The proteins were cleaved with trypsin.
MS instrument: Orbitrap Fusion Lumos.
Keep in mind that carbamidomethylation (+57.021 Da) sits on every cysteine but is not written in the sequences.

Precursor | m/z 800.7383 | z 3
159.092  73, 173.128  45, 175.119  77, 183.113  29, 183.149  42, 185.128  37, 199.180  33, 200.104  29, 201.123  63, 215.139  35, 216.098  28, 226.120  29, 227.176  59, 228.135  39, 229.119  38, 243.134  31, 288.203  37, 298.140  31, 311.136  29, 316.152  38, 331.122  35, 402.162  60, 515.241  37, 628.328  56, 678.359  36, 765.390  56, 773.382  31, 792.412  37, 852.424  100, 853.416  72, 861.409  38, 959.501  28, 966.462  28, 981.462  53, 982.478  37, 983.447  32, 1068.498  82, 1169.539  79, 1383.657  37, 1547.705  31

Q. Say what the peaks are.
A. 175.119 y1; 288.203 y2; 678.359 y5; 765.390 y6; 852.424 y7; 981.462 y8; 1068.498 y9; 1169.539 y10; 1383.657 y12; 331.122 b3; 402.162 b4; 515.241 b5; 628.328 b6; 173.128 internal VT-CO; 183.113 internal VT-H2O; 185.128 internal AL; 199.180 internal LL-CO; 200.104 internal QA; 201.123 internal VT; 216.098 internal SQ; 227.176 internal LL; 228.135 internal NI; 298.140 internal DVT-H2O; 316.152 internal DVT

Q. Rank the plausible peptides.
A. DSQALLLLYDVTSESSFENIR (prob. 99%)